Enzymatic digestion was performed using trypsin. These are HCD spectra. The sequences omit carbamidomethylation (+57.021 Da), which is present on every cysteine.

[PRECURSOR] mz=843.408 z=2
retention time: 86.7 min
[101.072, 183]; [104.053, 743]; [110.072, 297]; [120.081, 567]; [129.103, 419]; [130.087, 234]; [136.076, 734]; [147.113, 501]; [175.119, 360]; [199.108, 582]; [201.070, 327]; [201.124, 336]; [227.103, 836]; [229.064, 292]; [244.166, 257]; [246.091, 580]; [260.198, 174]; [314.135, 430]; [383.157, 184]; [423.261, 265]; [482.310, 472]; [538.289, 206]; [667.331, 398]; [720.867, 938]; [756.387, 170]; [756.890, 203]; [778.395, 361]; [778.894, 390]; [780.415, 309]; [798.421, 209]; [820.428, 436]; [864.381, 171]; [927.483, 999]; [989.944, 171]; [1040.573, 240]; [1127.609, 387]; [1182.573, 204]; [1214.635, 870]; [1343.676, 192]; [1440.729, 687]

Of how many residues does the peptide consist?
Residues: 14.

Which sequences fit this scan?
MNPESSIFIEDYLK, probability 0.99

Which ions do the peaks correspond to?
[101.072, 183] none; [104.053, 743] M immonium; [110.072, 297] none; [120.081, 567] F immonium; [129.103, 419] y1-H2O+; [130.087, 234] y1-NH3+; [136.076, 734] Y immonium; [147.113, 501] y1+; [175.119, 360] none; [199.108, 582] int. PE-CO; [201.070, 327] none; [201.124, 336] int. SI; [227.103, 836] int. PE; [229.064, 292] b2-NH3+; [244.166, 257] none; [246.091, 580] b2+; [260.198, 174] y2+; [314.135, 430] int. PES; [383.157, 184] none; [423.261, 265] y3+; [482.310, 472] none; [538.289, 206] y4+; [667.331, 398] y5+; [720.867, 938] y12++; [756.387, 170] none; [756.890, 203] none; [778.395, 361] none; [778.894, 390] none; [780.415, 309] y6+; [798.421, 209] none; [820.428, 436] none; [864.381, 171] none; [927.483, 999] y7+; [989.944, 171] none; [1040.573, 240] y8+; [1127.609, 387] y9+; [1182.573, 204] none; [1214.635, 870] y10+; [1343.676, 192] y11+; [1440.729, 687] y12+

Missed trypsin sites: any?
None were missed.

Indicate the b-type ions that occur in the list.
b2.